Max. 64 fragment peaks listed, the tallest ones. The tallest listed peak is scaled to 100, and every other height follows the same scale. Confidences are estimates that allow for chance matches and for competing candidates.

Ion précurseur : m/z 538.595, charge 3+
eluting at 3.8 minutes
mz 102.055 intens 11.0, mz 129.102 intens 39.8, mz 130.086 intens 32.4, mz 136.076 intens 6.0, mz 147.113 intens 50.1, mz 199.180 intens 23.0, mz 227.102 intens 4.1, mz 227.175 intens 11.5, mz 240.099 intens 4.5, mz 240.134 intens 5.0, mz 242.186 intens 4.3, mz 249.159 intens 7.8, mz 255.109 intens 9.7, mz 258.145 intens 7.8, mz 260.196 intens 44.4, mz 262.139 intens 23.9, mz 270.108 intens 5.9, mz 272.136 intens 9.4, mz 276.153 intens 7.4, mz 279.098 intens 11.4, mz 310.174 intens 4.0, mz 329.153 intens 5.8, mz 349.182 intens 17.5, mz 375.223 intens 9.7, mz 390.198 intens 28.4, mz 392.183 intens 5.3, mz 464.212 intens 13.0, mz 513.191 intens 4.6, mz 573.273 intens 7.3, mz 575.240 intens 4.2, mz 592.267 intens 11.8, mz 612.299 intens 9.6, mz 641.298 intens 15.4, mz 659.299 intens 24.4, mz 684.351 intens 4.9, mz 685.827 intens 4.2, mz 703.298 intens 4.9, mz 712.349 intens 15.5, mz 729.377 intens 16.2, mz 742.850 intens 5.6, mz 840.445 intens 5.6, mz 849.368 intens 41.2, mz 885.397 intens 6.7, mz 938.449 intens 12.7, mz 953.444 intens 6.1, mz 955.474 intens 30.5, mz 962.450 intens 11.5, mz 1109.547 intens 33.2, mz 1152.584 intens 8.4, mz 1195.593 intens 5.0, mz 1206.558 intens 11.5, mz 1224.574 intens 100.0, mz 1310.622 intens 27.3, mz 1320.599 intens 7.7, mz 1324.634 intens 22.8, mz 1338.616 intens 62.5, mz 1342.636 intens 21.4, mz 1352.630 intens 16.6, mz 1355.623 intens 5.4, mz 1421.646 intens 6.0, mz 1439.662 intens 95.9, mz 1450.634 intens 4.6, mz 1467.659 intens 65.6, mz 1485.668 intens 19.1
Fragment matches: 147.113 is y1; 276.153 is y2; 390.198 is y4; 659.299 is y7; 885.397 is y9; 1342.636 is y13; 272.136 is b2; 329.153 is b3; 573.273 is b5; 729.377 is b6; 955.474 is b8; 1109.547 is b10; 1224.574 is b11; 641.298 is b12(2+); 1338.616 is b13; 1467.659 is b14; 129.102 is y1-H2O; 130.086 is y1-NH3; 258.145 is y2-H2O; 1324.634 is y13-H2O; 255.109 is b2-NH3; 712.349 is b6-NH3; 938.449 is b8-NH3; 1206.558 is b11-H2O; 1320.599 is b13-H2O; 1450.634 is b14-NH3; 1310.622 is a13; 1439.662 is a14; 227.102 is internal PE; 270.108 is internal PGD; 513.191 is internal PGDGGE; 102.055 is imm. E
Interpretation: DRGPFRPEPGDGGEK, probability 99%
Elemental formula: C68H104N22O24 | Calculated monoisotopic mass: 1612.7594 Da | Share of listed intensity explained: 69% | Backbone bonds with an ion: 10 of 14 | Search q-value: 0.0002 | Measured neutral mass: 1612.763 Da | Stretches of unproven order: D1-R2, P4-F5, P7-E8, P9-G10

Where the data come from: Experimental condition: material: cells. Digested with trypsin. Tandem mass spectra were obtained on Orbitrap Fusion Lumos.